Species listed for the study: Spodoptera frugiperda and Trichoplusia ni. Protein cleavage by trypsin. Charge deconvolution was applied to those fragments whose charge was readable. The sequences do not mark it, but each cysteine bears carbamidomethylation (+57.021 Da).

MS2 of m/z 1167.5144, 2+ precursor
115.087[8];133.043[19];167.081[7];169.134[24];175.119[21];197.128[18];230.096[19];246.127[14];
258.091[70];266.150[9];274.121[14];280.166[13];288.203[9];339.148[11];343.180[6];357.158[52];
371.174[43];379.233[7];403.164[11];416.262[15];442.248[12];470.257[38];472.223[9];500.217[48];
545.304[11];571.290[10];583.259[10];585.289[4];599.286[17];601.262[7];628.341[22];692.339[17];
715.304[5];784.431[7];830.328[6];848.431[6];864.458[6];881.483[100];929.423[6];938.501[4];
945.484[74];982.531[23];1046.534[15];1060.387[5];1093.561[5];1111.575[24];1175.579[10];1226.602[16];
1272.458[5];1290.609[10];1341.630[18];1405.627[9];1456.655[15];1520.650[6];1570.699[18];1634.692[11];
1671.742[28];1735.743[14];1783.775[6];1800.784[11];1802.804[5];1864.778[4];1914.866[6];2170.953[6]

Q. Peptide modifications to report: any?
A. The answer is yes: oxidation on M16.

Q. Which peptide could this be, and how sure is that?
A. VPCLETNDDDETPGVM[Oxidation]EQLR (confidence 0.99)

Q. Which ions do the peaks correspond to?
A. y1 = 175.119 | y2 = 288.203 | y3 = 416.262 | y4 = 545.304 | y5 = 692.339 | y7 = 848.431 | y8 = 945.484 | y9 = 1046.534 | y10 = 1175.579 | y11 = 1290.609 | y12 = 1405.627 | y13 = 1520.650 | y14 = 1634.692 | y15 = 1735.743 | y16 = 1864.778 | b2 = 197.128 | b3 = 357.158 | b5 = 599.286 | y5-CH4SO = 628.341 | y7-CH4SO = 784.431 | y8-CH4SO = 881.483 | y9-CH4SO = 982.531 | y10-CH4SO = 1111.575 | y11-CH4SO = 1226.602 | y12-CH4SO = 1341.630 | y13-CH4SO = 1456.655 | y14-CH4SO = 1570.699 | y15-CH4SO = 1671.742 | y16-CH4SO = 1800.784 | y19-CH4SO = 2170.953 | b3-H2O = 339.148 | a2 = 169.134 | a5 = 571.290 | internal PCL = 371.174 | internal CLE = 403.164 | internal PCLE = 500.217 | internal PCLET = 601.262 | internal PCLETN = 715.304 | C(cam) immonium = 133.043

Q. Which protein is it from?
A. Exportin-2 (LOC118277549, A0A9R0EWW2, Spodoptera frugiperda), residues 251 to 270; the same sequence is also encoded elsewhere (other genes: 1).

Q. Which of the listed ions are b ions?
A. b2, b3 and b5.